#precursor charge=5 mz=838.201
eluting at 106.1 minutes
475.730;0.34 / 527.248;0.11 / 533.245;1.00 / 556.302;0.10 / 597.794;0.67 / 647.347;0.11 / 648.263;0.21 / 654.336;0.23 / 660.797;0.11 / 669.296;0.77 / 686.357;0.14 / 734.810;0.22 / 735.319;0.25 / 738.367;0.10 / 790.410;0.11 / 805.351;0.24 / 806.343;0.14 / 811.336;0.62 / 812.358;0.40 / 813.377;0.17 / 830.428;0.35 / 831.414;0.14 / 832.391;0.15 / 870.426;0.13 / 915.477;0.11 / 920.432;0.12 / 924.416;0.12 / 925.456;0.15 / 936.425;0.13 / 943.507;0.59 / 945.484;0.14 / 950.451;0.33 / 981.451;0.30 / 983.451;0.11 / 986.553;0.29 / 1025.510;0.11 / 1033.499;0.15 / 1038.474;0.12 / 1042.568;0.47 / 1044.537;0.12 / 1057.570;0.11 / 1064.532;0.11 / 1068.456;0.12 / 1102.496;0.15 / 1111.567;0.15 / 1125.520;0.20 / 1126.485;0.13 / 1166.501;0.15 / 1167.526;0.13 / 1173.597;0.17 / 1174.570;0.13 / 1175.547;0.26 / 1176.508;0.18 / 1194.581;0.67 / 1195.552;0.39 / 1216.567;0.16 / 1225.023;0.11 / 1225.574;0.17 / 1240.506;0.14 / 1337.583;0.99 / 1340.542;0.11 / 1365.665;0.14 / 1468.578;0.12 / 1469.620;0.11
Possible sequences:
1) EVAYC(+57.02)STYTHC(+57.02)EIHPSMILGVC(+57.02)ASIIPFPDHNQSPR	toss-up
Labelled peaks:
* 475.730 = y(8)++
* 597.794 = y(10)++
* 654.336 = y(11)++
* 738.367 = y(6)+
* 811.336 = b(7)+
* 950.451 = y(8)+
* 1175.547 = b(20)++
* 1194.581 = y(10)+
Apparently also in the isolation window: VLEC(+57.02)LASGIVMPDGSGIYDPC(+57.02)EK (3+), giving y(4)+ 533.245, b(6)+ 686.357, y(7)+ 924.416, b(9)+ 943.507, y(8)+ 981.451, b(10)+ 1042.568, y(12)+ 1337.583

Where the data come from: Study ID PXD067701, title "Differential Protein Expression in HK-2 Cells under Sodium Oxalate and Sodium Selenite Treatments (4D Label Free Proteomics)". Biological source: Homo sapiens. Enzymatic digestion was performed using trypsin. The instrument in this experiment was Q Exactive; ions were fragmented by HCD.